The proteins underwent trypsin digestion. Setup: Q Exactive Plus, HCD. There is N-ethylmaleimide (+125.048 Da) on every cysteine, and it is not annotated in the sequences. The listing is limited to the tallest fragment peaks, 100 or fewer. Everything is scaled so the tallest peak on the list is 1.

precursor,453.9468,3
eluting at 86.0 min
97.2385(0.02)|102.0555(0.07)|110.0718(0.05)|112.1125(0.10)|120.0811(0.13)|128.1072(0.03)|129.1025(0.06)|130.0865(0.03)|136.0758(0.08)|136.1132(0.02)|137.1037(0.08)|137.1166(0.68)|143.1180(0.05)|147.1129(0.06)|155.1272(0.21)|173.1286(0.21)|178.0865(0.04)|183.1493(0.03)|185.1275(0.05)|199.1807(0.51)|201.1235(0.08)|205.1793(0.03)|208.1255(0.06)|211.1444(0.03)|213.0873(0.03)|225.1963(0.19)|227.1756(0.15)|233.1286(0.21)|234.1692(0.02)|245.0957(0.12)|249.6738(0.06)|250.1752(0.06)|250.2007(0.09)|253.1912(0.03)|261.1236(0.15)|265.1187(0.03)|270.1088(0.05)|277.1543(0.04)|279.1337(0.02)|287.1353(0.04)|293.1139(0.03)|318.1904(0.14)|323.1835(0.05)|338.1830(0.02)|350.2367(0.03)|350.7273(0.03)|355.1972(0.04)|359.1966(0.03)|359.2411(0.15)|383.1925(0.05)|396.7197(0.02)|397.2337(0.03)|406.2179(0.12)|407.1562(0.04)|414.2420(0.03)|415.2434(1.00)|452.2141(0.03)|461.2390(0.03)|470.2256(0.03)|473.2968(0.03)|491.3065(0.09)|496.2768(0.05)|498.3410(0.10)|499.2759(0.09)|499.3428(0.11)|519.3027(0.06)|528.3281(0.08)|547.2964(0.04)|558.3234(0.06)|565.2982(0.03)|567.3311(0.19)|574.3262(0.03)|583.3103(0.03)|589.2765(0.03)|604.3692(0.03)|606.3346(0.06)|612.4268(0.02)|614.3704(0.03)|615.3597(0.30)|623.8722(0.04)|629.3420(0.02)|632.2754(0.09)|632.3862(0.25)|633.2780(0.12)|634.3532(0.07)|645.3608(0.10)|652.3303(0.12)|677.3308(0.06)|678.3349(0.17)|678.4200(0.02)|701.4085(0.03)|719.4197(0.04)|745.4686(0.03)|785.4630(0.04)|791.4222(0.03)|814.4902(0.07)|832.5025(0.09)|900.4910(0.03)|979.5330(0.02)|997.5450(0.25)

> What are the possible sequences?
LLK(+8.01)PDGISIPYK(+8.01), 99%

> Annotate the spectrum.
y(1) 155.1272, y(2) 318.1904, y(3) 415.2434, y(3)^2+ 208.1255, y(4) 528.3281, y(5) 615.3597, y(7) 785.4630, y(8) 900.4910, y(9) 997.5450, y(9)^2+ 499.2759, y(10)^2+ 567.3311, y(11)^2+ 623.8722, b(2) 227.1756, b(6) 632.3862, b(7) 745.4686, b(8) 832.5025, b(9)^2+ 473.2968, y(1)-18 137.1166, y(3)-18 397.2337, y(9)-18 979.5330, y(10)-18^2+ 558.3234, b(6)-18 614.3704, b(8)-18 814.4902, a(2) 199.1807, IS-28 internal 173.1286, IP-28 internal 183.1493, IS internal 201.1235, IP internal 211.1444, PD internal 213.0873, PY-28 internal 233.1286, K(+8.01)P internal 234.1692, LK(+8.01) internal 250.2007, PY internal 261.1236, PDG internal 270.1088, PDGI internal 383.1925, K(+8.01)PDG internal 406.2179, SIPY internal 461.2390, PDGIS internal 470.2256, PDGISI internal 583.3103, Y immonium 136.0758

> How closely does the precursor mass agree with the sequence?
Calc. m/z 453.9454, error +3.0 ppm.